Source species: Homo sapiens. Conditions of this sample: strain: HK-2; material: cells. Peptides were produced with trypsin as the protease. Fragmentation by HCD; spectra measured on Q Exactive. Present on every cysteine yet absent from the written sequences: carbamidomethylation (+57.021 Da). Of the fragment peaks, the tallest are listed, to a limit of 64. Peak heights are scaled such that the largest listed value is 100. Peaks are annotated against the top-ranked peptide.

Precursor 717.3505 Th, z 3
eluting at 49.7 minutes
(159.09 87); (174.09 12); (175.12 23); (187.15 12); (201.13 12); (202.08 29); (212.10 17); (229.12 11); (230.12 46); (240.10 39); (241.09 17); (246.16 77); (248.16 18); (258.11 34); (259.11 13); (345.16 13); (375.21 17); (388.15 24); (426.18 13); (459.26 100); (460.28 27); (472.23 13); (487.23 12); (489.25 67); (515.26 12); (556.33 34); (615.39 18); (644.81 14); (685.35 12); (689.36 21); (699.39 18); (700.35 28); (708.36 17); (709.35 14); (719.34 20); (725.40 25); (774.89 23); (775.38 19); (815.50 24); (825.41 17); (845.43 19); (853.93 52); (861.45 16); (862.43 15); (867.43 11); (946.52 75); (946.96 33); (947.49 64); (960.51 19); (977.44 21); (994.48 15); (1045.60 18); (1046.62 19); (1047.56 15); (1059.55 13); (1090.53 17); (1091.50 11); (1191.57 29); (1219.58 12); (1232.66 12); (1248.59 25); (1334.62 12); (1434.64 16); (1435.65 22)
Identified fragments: 248.16 is y2+ +TK, 459.26 is y4+ +PN, 960.51 is y8+, 1059.55 is y9+ +V, 1219.58 is y10+ +C, 1334.62 is y11+ +D, 1435.65 is y12+ +T, 774.89 is y13++ +L, 825.41 is y14++ +T, 853.93 is y15++ +G, 946.96 is y16++ +W, 258.11 is b2+ +EQ, 709.35 is y12-H2O++, 240.10 is b2-H2O+, 241.09 is b2-NH3+, 426.18 is b3-H2O+, 230.12 is a2+, 159.09 is immonium W
Suggested sequence: EQWGTLTDCVVMRDPNTK
P(correct): 0.99
PTMs: only the fixed ones | Molecular formula: C90H144N26O31S2 | Theoretical neutral mass: 2148.9932 Da | Precursor error: +16.9 ppm | Cleavages seen: 11 of 17 | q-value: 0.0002 | Precursor neutral mass: 2149.030 Da | Cleavage: one end was not made by the enzyme | Order not fixed by the main ion series: E1-Q2, V11-D14, P15-N16, T17-K18